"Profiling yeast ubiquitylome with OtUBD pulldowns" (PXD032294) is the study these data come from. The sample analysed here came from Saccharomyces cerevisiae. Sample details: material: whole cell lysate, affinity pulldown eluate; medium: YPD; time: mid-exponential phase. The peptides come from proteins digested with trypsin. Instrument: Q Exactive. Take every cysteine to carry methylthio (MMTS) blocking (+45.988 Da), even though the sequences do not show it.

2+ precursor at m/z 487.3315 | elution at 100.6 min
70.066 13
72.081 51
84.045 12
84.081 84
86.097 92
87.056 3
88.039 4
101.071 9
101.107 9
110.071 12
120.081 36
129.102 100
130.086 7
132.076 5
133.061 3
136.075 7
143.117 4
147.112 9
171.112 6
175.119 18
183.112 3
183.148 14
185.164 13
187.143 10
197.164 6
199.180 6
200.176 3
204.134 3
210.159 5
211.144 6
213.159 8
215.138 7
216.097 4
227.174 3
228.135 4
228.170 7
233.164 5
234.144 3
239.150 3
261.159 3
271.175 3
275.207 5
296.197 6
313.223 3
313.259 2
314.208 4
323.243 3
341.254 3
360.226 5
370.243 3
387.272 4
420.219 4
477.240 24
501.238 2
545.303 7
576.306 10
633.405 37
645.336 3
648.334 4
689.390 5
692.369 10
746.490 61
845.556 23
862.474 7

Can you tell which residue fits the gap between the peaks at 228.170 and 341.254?
The step is 113.084; leucine or isoleucine (L/I) has residue mass 113.084 and matches it.

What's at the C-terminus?
R (arginine).

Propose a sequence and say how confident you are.
KVIFVVLR
Reliability: 0.99
Lower-ranked matches: -

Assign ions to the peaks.
175.119 y1 | 387.272 y3 | 633.405 y5 | 746.490 y6 | 845.556 y7 | 228.170 b2 | 341.254 b3 | 271.175 y2-NH3 | 370.243 y3-NH3 | 210.159 b2-H2O | 211.144 b2-NH3 | 323.243 b3-H2O | 101.107 a1 | 200.176 a2 | 313.259 a3 | 185.164 int(VI-CO) | 213.159 int(VI) | 233.164 int(IF-CO) | 261.159 int(IF) | 360.226 int(VIF) | 72.081 V immonium | 84.081 K-NH3 immonium | 86.097 L/I immonium | 120.081 F immonium